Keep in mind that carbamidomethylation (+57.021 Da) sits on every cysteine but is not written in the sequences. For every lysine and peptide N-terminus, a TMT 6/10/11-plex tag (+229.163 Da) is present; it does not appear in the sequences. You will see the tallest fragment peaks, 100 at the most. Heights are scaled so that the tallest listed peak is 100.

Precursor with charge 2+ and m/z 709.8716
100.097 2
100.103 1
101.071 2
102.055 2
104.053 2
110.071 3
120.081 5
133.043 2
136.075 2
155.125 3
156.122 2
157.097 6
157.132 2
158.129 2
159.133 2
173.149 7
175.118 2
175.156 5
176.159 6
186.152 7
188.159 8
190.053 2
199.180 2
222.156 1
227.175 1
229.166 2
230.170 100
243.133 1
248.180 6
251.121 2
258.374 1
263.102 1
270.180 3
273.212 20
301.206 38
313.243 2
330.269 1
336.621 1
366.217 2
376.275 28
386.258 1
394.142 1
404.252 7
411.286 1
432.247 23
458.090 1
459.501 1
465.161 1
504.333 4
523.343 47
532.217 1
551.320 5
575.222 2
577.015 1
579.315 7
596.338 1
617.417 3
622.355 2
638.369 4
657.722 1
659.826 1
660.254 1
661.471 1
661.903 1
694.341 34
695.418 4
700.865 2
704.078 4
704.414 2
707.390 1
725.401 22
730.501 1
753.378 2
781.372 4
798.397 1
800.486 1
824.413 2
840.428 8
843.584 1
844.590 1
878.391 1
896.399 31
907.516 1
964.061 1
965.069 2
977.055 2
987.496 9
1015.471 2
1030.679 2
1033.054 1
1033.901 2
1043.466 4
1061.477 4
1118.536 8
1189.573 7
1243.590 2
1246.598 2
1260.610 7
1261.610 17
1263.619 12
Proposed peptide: AMFDSDFK (0.99)
Formula: C59[13C]8H101N11[15N]2O18S
Monoisotopic mass: 1417.7317 Da
Precursor mass error: -2.2 ppm
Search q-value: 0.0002
Source protein: PCI domain-containing protein 2 (Pcid2, Q8BFV2)
Species: Mus musculus
Precursor neutral mass: 1417.729 Da
Order not shown by the fragments: none
Labelled peaks:
mz,ion
376.275,y1
523.343,y2
638.369,y3
725.401,y4
840.428,y5
987.496,y6
1118.536,y7
301.206,b1
432.247,b2
579.315,b3
694.341,b4
781.372,b5
896.399,b6
1043.466,b7
707.390,y4-H2O
878.391,b6-H2O
273.212,a1
404.252,a2
551.320,a3
753.378,a5
1015.471,a7
700.865,precursor-H2O++
263.102,int(FD)
394.142,int(MFD)
465.161,int(FDSD)
104.053,immonium M
120.081,immonium F
230.170,intact tag

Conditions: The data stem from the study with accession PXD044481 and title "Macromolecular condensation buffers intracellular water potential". The sample comes from Mus musculus. Experimental condition: material: primary lung fibroblasts; tmt channels: control, hypoosmotic, hyperosmotic, low temperature, high temperature (duplicates) mixed in one run. Proteolytic enzyme: trypsin. Which instrument and fragmentation? Q Exactive and HCD.